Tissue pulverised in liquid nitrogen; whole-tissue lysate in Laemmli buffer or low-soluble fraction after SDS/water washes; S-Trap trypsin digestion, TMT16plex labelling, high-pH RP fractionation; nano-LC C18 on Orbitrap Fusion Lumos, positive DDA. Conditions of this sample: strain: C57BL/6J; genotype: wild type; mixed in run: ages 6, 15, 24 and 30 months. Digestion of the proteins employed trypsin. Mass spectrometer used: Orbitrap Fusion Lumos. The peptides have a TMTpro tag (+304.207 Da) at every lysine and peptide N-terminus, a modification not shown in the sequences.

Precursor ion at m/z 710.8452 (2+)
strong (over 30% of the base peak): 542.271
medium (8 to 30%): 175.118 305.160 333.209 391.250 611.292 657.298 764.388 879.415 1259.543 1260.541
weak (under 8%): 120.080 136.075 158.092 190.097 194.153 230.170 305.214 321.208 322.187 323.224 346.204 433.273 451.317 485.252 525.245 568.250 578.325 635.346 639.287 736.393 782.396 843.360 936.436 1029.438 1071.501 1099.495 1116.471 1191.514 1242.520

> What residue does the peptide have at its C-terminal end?
Arginine (R)

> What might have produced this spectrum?
1. SWGEN(+0.98)GYFR (confidence 99%)

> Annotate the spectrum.
y4 = 542.271; y5 = 657.298; y1 = 175.118; b5 = 879.415; y2-17 = 305.160; b4 = 764.388; b6 = 936.436; imm F = 120.080; imm Y = 136.075; whole tag = 305.214; b7 = 1099.495; y8 = 1029.438; y4-17 = 525.245; y2 = 322.187; y7 = 843.360; b3 = 635.346; y1-17 = 158.092; b2 = 578.325; a4 = 736.393; a7 = 1071.501; y3 = 485.252